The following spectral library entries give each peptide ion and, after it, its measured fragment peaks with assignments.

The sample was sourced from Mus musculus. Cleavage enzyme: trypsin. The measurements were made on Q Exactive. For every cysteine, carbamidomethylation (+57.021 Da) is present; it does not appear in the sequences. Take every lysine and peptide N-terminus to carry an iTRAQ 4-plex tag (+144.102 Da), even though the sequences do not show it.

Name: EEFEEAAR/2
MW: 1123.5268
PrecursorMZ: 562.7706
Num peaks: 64
120.0810 7 imm. F
145.1090 92 intact tag
158.0920 20 y(1)-17
163.1180 5
174.1350 5
175.1190 65 y(1)
202.1300 6
206.1220 9
216.1830 26
228.1820 5
229.1290 12 y(2)-17
230.1980 7
244.1780 59
246.1560 27 y(2)
258.1930 11
259.0920 9
259.1530 5
260.1360 11
274.1520 22 b(1)
277.1180 10
291.2150 54
300.1660 5 y(3)-17
317.1580 20
317.1930 25 y(3)
319.2050 28
357.2610 27
374.2230 5
375.2020 7 a(2)
378.2470 23
388.1500 8 int. EFE-18
390.2840 8
400.1940 6
403.1940 20 b(2)
404.2990 6
406.1610 10 int. EFE
418.2060 10
443.2440 9
446.2350 20 y(4)
449.2840 6
491.3310 20
522.2680 9 a(3)
550.2630 18 b(3)
553.7650 6 p-18^2
575.2790 13 y(5)
606.3590 9
607.3620 12
632.3010 17
633.3040 22
679.3060 25 b(4)
705.4010 19
706.4300 6
722.3470 33 y(6)
736.3750 6
807.4780 9
808.3490 28 b(5)
833.3720 8 y(7)-18
851.3870 42 y(7)
868.4640 22
879.3870 13 b(6)
962.4220 17
979.5380 21
980.4310 100
980.5280 8
981.5470 24
Match confidence: confident, 99%

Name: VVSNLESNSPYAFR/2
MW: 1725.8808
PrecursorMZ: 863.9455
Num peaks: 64
110.0710 10
120.0810 8 imm. F
136.0760 20 imm. Y
138.0540 11
145.1090 100 intact tag
158.0920 15 y(1)-17
163.1190 10
175.1100 8
175.1190 94 y(1)
197.1280 12
202.0820 9 int. SN
216.1820 39 a(1)
233.1280 9 int. PY-28
244.1780 68 b(1)
260.1280 19
261.1230 12 int. PY
274.1510 14
291.2150 39
294.1810 12
305.1600 11 y(2)-17
311.2080 12
322.1870 7 y(2)
332.1600 16 int. PYA
343.2460 19 b(2)
354.2130 20
359.1960 11
374.1770 13
393.2240 7 y(3)
396.1370 15
408.2600 23
412.2670 13 b(3)-18
430.2430 8
430.2770 14 b(3)
445.2900 9
451.2310 9
451.2660 74
468.2920 43
478.2320 9
493.1890 9
501.2790 11
526.3110 19 b(4)-18
544.3230 33 b(4)
548.2650 10
581.3780 34
616.3060 43
636.3150 13 y(5)-17
653.3430 29 y(5)
657.4060 12 b(5)
663.3080 9
732.3280 13
740.3730 15 y(6)
750.3370 14
763.3760 7
786.4500 7 b(6)
837.3910 8 y(7)-17
845.4300 8
854.4130 10 y(7)
941.4470 55 y(8)
1070.4860 37 y(9)
1183.5699 19 y(10)
1297.6160 17 y(11)
1384.6429 40 y(12)
1483.7230 33 y(13)
1582.7841 27
Match confidence: confident, 99%

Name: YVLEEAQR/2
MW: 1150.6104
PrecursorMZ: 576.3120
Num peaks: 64
110.0710 10
120.0810 5
126.0550 17
136.0760 9 imm. Y
138.0550 10
144.0660 12
145.1080 53 intact tag
145.1140 6
158.0920 13 y(1)-17
175.1190 58 y(1)
186.0760 11
204.0870 6
218.1610 16
230.1980 6
232.1410 6
246.1560 23
258.1940 10
269.1250 7
272.1350 7
280.1770 9 a(1)
286.1510 10 y(2)-17
291.2150 44
308.1720 28 b(1)
357.1880 5 y(3)-17
359.2410 36
373.1820 5
374.2140 19 y(3)
378.2470 8
390.2100 8
390.2840 15
407.2410 16 b(2)
444.3310 8
449.2480 6
458.3100 7
459.2320 35
472.3250 17
474.8200 61
477.2420 22
479.2960 5
491.3310 23
503.2570 17 y(4)
518.2680 23
520.3250 11 b(3)
527.8130 7
541.3470 12
548.3180 6
558.2980 8
590.4010 10
632.2990 15 y(5)
649.3690 8 b(4)
664.3050 6
681.3320 54
691.4480 24
692.4610 7
745.3850 37 y(6)
778.4110 7 b(5)
794.4160 32
804.5320 18
844.4520 42 y(7)
907.5010 35
948.6340 19
964.5240 9
1007.5160 84
1008.5390 100
Match confidence: confident, 99%

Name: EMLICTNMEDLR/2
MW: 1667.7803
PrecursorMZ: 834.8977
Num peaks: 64
110.0710 9
120.0810 5
133.0430 3 imm. C(cam)
136.0760 4
145.1080 20 intact tag
156.1130 4
158.0920 7 y(1)-17
163.1180 3
175.1190 36 y(1)
188.1500 15
199.1080 6
201.1230 3
202.1300 4
216.0980 4 int. TN
217.1360 3 int. ML-28
227.1020 14
245.1300 4 int. ML
246.1570 20 a(1)
260.1360 44
261.0900 5 int. ME
262.0850 4 int. CT
271.1760 10 y(2)-17
274.1510 42 b(1)
288.2030 100 y(2)
291.2140 19
340.1860 6
348.1850 4
348.2360 59
362.2510 3
374.1740 4
376.1290 5 int. CTN
377.1980 6 a(2)
379.2090 9
403.2290 7 y(3)
405.1920 53 b(2)
407.2040 15
423.2250 4
462.2380 5
463.2640 14
490.2810 19 a(3)
518.2760 47 b(3)
562.3320 10
603.3660 4 a(4)
605.3030 4
631.3600 11 b(4)
633.3000 13
663.3150 3 y(5)
691.3740 7
700.3840 3
746.3850 3
760.3280 3 y(6)-17
777.3560 5 y(6)
791.3800 6
822.4160 6
829.4190 5
878.4020 9 y(7)
923.4640 12
1036.5460 5
1038.4340 26 y(8)
1151.5160 18 y(9)
1262.6390 6
1264.6021 8 y(10)
1395.6400 8 y(11)
1524.6830 10
Match confidence: confident, 99%

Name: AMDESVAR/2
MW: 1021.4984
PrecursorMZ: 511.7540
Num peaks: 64
110.0710 6
112.0870 9 imm. R-17
145.1080 63 intact tag
157.1080 4 y(1)-18
158.0930 29 y(1)-17
159.0910 8
175.1190 91 y(1)
188.1510 20 a(1)
215.1140 5
216.1460 26 b(1)
216.1820 13
229.1300 16 y(2)-17
231.0980 5
232.1400 64
244.1770 14
246.1560 99 y(2)
262.1520 7
269.1240 6
272.1360 5
277.1450 6
286.1510 8
291.2150 19
303.1770 30
305.1400 5
315.2160 6
330.1410 5
331.2100 7
336.2250 5
347.1670 8
378.2470 5
388.2690 7
398.2520 5
404.1240 8
414.2480 4 y(4)-18
416.2640 5
420.1670 12
432.2210 7
432.2570 18 y(4)
462.2150 22 b(3)
462.2520 5
478.2080 7
543.2900 6 y(5)-18
545.3060 8
548.2260 12
561.3000 39 y(5)
591.2570 7 b(4)
591.2960 8
603.3000 21
660.2780 11 b(5)-18
676.3280 12 y(6)
678.2890 14 b(5)
692.2950 4
708.2970 6
718.3270 7
720.3360 6
759.3480 4 b(6)-18
776.4000 11
777.3710 8
778.3770 24
779.3310 37
807.3670 29 y(7)
860.3920 5
877.4450 32
878.4080 100
Match confidence: confident, 99%